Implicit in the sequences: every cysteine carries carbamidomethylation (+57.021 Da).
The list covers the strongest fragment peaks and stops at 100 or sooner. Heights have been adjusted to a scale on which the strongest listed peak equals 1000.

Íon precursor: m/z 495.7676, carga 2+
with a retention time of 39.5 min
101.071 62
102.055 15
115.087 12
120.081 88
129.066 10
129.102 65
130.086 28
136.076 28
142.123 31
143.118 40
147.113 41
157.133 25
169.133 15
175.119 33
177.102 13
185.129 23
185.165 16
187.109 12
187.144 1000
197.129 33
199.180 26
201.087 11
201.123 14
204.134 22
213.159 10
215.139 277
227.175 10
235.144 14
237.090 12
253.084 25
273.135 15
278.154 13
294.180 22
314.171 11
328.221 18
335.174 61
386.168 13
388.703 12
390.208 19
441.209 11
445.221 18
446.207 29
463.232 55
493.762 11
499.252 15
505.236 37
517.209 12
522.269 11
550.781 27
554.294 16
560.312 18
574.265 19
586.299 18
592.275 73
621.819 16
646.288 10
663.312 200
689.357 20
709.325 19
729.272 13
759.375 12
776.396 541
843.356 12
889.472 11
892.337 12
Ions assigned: y1+ +K (147.113), y2+ +M (278.154), y3+ +G (335.174), y4+ +Q (463.232), y5+ +E (592.275), y6+ +A (663.312), y7+ +L (776.396), y7++ (388.703), y8+ +I (889.472), b2+ +TI (215.139), b3+ +L (328.221), y1-H2O+ (129.102), y1-NH3+ (130.086), y4-H2O+ (445.221), y4-NH3+ (446.207), y5-H2O+ (574.265), y6-NH3+ (646.288), y7-NH3+ (759.375), b2-H2O+ (197.129), a2+ (187.144), int(LA-CO) (157.133), int(LA) (185.129), int(IL-CO) (199.180), int(AE) (201.087), int(IL) (227.175), int(LAE) (314.171), int(AEQG) (386.168), Q immonium (101.071), E immonium (102.055)
Best hit: TILAEQGMK
Estimated confidence: near certain, 99%
Modified residues: none
Mass error: -0.9 ppm
Intensity explained: 79%
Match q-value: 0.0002
Protein match: Uncharacterized protein (AXG93_4831s1300, A0A176W8F7)
Location: 138-146
Observed mass: 989.521 Da
Stretches of unproven order: none

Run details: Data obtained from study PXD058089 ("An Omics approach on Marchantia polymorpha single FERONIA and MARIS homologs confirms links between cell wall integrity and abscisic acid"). The analysed material came from Marchantia polymorpha. Sample conditions: run type: fraction series; material: thallus with rhizoids; pooled conditions: Tak-1, Tak-2, Mpfer-1, Mpmri-1; extract: strong cation exchange fractionation; fraction: SCX fraction 6. Proteins were subjected to digestion with trypsin. The instrument in this experiment was Q Exactive Plus; ions were fragmented by HCD.